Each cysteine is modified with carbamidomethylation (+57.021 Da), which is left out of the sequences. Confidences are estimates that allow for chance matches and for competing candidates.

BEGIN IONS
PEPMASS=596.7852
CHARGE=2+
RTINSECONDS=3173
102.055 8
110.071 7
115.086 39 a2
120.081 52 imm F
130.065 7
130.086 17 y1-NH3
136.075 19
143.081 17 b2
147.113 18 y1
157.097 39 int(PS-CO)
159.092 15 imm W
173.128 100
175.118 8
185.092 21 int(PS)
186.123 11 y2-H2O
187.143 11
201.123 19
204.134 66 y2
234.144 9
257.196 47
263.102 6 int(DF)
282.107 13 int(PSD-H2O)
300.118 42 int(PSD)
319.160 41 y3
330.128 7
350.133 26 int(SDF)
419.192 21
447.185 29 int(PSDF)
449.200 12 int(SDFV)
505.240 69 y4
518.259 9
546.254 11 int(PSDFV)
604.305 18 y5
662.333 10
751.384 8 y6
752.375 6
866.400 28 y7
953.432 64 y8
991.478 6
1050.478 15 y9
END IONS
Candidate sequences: {"AAPSDFVWDGK": "99%"}
PTMs: none
Elemental formula: C55H77N13O17
Calculated mass: 1191.5560 Da
Precursor error: -0.2 ppm
Share of listed intensity explained: 70%
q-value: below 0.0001
Precursor neutral mass: 1191.556 Da

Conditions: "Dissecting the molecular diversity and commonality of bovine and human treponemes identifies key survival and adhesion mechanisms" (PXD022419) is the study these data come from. The sample: material: cell pellet. Enzymatic digestion was performed using trypsin. Measured on Q Exactive.